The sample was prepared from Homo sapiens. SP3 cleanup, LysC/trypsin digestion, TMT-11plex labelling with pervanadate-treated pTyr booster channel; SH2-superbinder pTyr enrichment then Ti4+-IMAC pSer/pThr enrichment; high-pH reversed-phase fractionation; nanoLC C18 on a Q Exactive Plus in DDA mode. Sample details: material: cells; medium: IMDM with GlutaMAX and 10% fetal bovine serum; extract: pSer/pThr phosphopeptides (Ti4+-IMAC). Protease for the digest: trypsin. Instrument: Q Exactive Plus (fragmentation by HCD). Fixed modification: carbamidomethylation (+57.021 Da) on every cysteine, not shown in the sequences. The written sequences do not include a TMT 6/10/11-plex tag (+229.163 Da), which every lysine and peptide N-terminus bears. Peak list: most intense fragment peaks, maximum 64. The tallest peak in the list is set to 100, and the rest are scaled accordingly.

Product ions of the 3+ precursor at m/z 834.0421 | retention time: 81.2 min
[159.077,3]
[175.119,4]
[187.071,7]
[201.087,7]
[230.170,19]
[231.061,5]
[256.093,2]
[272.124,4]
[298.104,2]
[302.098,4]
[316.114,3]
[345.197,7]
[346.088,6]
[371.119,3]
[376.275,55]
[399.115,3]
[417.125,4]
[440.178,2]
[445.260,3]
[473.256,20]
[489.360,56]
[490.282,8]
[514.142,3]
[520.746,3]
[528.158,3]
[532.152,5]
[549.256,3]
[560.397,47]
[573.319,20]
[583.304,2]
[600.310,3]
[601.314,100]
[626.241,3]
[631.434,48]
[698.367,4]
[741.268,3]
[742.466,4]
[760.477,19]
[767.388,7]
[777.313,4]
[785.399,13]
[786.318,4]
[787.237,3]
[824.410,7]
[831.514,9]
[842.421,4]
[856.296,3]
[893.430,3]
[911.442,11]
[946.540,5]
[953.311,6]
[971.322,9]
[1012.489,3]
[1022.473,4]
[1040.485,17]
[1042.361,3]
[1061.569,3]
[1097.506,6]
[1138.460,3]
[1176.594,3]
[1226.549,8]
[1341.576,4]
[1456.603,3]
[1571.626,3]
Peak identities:
- 376.275: y1
- 489.360: y2
- 560.397: y3
- 631.434: y4
- 760.477: y5
- 831.514: y6
- 946.540: y7
- 1061.569: y8
- 1176.594: y9
- 345.197: b1
- 473.256: b2
- 601.314: b3
- 698.367: b4
- 785.399: b5
- 842.421: b6
- 1138.460: b8
- 742.466: y5-18
- 583.304: b3-18
- 767.388: b5-18
- 824.410: b6-18
- 911.442: b7-98
- 1040.485: b8-98
- 1097.506: b9-98
- 1226.549: b10-98
- 1341.576: b11-98
- 1456.603: b12-98
- 1571.626: b13-98
- 445.260: a2
- 573.319: a3
- 159.077: int. EG-28
- 187.071: int. EG
- 201.087: int. AE
- 231.061: int. DD
- 272.124: int. AEA
- 298.104: int. EGE-18
- 302.098: int. GED
- 316.114: int. EGE
- 346.088: int. DDD
- 417.125: int. GEDD
- 230.170: whole tag
Candidate sequences:
- DQQPSGS[+79.9663]EGEDDDAEAALK [99%]
PTMs: phosphorylation on S7; Calculated monoisotopic mass: 2499.1056 Da; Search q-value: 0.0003; Order not fixed by the main ion series: S7-E8, G9-E10